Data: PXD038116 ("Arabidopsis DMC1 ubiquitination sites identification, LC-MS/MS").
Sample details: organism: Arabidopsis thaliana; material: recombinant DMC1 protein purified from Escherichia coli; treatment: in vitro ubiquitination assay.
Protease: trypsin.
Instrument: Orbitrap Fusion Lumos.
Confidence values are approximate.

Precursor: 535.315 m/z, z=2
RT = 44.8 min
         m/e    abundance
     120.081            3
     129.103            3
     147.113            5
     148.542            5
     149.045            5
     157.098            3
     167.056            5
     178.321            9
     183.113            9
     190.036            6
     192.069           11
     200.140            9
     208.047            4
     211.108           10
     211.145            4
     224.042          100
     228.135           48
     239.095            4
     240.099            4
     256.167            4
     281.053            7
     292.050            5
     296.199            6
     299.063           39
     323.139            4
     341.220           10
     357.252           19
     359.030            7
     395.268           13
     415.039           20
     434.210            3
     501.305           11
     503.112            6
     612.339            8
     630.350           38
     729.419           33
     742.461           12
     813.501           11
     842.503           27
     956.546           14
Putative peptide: LNLVEGSPIK
Confidence: 99%
PTMs: none; Peptide ends: one end was not made by the enzyme; Order not shown by the fragments: G6-S7, P8-I9
Fragment ions:
y1-H2O+	129.10
y1+	147.11
a2+	200.14
b2-NH3+	211.11
int. PI	211.15
b2+	228.14
b3+	341.22
y3+	357.25
y5+	501.31
y6-H2O+	612.34
y6+	630.35
y7+	729.42
y8+	842.50
y9+	956.55